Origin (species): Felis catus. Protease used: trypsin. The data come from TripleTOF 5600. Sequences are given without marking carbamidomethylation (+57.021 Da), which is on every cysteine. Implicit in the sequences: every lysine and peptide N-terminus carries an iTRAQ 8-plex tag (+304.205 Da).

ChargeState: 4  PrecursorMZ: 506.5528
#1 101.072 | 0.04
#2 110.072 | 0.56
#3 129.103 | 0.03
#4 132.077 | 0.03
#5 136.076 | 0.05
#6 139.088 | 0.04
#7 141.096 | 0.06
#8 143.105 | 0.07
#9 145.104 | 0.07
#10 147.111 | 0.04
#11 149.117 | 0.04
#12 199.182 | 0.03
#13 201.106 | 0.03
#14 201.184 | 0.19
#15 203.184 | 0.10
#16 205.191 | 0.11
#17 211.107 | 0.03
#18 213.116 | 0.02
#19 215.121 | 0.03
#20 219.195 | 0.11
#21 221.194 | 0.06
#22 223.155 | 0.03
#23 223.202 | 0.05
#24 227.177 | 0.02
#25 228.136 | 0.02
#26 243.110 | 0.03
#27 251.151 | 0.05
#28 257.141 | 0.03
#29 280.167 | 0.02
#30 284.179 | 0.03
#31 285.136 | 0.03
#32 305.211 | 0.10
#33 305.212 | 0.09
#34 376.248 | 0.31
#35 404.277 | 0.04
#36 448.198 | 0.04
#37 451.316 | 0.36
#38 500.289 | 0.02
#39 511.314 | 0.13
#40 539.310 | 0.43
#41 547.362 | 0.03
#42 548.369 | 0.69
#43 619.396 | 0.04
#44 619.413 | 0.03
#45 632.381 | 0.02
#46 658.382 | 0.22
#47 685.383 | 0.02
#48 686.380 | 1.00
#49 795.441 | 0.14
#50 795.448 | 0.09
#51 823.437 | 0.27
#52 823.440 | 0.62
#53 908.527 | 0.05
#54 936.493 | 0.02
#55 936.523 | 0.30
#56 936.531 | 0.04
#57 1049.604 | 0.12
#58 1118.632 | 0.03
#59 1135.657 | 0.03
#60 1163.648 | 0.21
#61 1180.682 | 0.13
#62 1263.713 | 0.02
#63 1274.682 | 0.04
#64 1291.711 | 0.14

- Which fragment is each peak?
    451.316 y1
  548.369 y2
  619.413 y3
  376.248 b1
  539.310 b2
  686.380 b3
  823.440 b4
  936.523 b5
  1049.604 b6
  1163.648 b7
  1291.711 b8
  1274.682 b8-NH3
  511.314 a2
  658.382 a3
  795.441 a4
  908.527 a5
  1135.657 a7
  1263.713 a8
  223.155 int. HL-CO
  243.110 int. NQ
  251.151 int. HL
  257.141 int. FH-CO
  285.136 int. FH
  448.198 int. YFH
  101.072 imm(Q)
  110.072 imm(H)
  136.076 imm(Y)
  305.212 tag ion

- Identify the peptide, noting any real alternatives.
  AYFHLLNQIAPK - 99%

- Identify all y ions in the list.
  y1, y2 and y3.

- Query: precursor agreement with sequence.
  We calculate m/z 506.5542, so the error is -2.7 ppm.

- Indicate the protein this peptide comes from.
  Plastin 1 (PLS1, A0ABI7YV17), residues 393 to 404 (not unique: other genes encoding it, 1).

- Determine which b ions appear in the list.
  b1, b2, b3, b4, b5, b6, b7 and b8.